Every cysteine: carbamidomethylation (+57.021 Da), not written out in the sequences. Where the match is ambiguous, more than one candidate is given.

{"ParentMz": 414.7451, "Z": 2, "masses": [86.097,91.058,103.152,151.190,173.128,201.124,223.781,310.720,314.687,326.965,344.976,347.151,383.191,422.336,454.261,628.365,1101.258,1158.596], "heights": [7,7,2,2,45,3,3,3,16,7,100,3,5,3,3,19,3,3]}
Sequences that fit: {"SIPGVEVK": "90%"}
Calculated mass: 827.4753 Da; Precursor error: +0.5 ppm; Bonds covered: 2 of 7; From protein: 50S ribosomal protein L4p (rpl4p, A0A060HNB3); Location: 221-228; Observed mass: 827.476 Da; Residues whose order the peaks leave open: S1-I2, P3-V5, E6-K8
Assignments: 86.097 = imm(L/I), 173.128 = a(2), 201.124 = b(2), 314.687 = y(6)^2, 383.191 = int PGVE, 454.261 = b(5), 628.365 = y(6)

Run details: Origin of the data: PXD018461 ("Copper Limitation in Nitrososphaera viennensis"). Organism: Nitrososphaera viennensis EN76. Sample conditions: strain: EN76; material: cells; treatment: copper limitation (TETA chelator); time: 13 days; extract: TRIzol protein extract. The peptides come from proteins digested with trypsin. Data acquired on Q Exactive Plus. Note that fragments of known charge are reported as if singly charged.